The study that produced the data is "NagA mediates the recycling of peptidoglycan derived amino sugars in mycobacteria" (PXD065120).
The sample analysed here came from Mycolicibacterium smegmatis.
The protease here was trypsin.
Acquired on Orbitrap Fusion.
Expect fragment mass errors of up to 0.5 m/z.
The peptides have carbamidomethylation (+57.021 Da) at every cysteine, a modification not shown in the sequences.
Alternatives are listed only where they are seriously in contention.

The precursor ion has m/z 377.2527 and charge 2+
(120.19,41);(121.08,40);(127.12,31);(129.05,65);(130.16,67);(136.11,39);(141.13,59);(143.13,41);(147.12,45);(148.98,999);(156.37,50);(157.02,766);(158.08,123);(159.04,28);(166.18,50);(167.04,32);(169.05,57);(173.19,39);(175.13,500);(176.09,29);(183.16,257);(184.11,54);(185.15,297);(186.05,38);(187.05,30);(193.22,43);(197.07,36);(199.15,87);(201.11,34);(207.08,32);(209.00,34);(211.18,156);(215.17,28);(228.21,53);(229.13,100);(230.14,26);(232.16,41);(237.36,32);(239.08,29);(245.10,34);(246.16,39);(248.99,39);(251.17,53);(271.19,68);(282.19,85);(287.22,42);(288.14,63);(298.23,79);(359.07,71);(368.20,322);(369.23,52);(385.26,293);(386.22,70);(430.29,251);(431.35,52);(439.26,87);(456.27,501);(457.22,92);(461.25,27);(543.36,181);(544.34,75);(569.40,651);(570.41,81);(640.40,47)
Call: ALIAPLR (near certain, 99%)
Formula: C35H64N10O8; Theoretical neutral mass: 752.4909 Da; Explained intensity: 50%; Bonds covered: 5 of 6; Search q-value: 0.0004; Protein: 3-oxosteroid 1-dehydrogenase (ksdD, A0R4S9); Taxon: Mycolicibacterium smegmatis
Explained peaks:
(120.19,41) "unassigned";(121.08,40) "unassigned";(127.12,31) "unassigned";(129.05,65) "unassigned";(130.16,67) "unassigned";(136.11,39) "unassigned";(141.13,59) "unassigned";(143.13,41) "unassigned";(147.12,45) "unassigned";(148.98,999) "unassigned";(156.37,50) "unassigned";(157.02,766) "a2+ or y1-H2O+";(158.08,123) "unassigned";(159.04,28) "unassigned";(166.18,50) "unassigned";(167.04,32) "unassigned";(169.05,57) "unassigned";(173.19,39) "unassigned";(175.13,500) "y1+";(176.09,29) "unassigned";(183.16,257) "unassigned";(184.11,54) "unassigned";(185.15,297) "b2+";(186.05,38) "unassigned";(187.05,30) "unassigned";(193.22,43) "unassigned";(197.07,36) "unassigned";(199.15,87) "unassigned";(201.11,34) "unassigned";(207.08,32) "unassigned";(209.00,34) "unassigned";(211.18,156) "unassigned";(215.17,28) "unassigned";(228.21,53) "unassigned";(229.13,100) "y4++";(230.14,26) "unassigned";(232.16,41) "unassigned";(237.36,32) "unassigned";(239.08,29) "unassigned";(245.10,34) "unassigned";(246.16,39) "unassigned";(248.99,39) "unassigned";(251.17,53) "unassigned";(271.19,68) "y2-NH3+";(282.19,85) "unassigned";(287.22,42) "unassigned";(288.14,63) "y2+";(298.23,79) "b3+";(359.07,71) "unassigned";(368.20,322) "precursor-H2O++";(369.23,52) "unassigned";(385.26,293) "y3+";(386.22,70) "y3+ iso1";(430.29,251) "unassigned";(431.35,52) "unassigned";(439.26,87) "y4-NH3+";(456.27,501) "y4+";(457.22,92) "y4+ iso1";(461.25,27) "unassigned";(543.36,181) "unassigned";(544.34,75) "unassigned";(569.40,651) "y5+";(570.41,81) "y5+ iso1";(640.40,47) "unassigned"